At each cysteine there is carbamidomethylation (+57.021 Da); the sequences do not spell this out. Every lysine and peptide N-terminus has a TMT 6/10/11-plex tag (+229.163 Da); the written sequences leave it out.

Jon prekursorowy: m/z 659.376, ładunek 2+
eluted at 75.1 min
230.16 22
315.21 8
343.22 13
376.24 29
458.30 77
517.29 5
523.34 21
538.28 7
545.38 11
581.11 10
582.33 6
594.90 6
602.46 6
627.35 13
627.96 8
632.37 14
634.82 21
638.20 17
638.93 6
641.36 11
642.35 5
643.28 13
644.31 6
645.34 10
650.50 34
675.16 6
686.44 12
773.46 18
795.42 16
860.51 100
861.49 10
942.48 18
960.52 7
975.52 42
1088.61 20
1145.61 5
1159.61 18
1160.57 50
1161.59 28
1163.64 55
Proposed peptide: LDSSYFK
Estimated probability: 99%
Modifications: only the fixed ones; Explained intensity: 55%; Bond coverage: 6 of 6; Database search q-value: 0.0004; Source protein: Protein FAM83B (FAM83B, Q5T0W9); Taxon: Homo sapiens
Peak annotations: [(860.51, "y5"), (458.30, "b2"), (975.52, "y6"), (650.50, "precursor-H2O(2+)"), (376.24, "y1"), (523.34, "y2"), (773.46, "y4"), (942.48, "b6"), (795.42, "b5"), (632.37, "b4"), (343.22, "b1"), (686.44, "y3"), (545.38, "b3"), (861.49, "y5+i"), (315.21, "a1"), (517.29, "a3")]

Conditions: Taxonomy: Homo sapiens. Sample conditions: fraction: 17. For digestion, trypsin was used. Tandem mass spectra were obtained on Orbitrap Fusion Lumos by means of CID fragmentation. Fragments were measured at unit resolution, so match them within 0.5 m/z.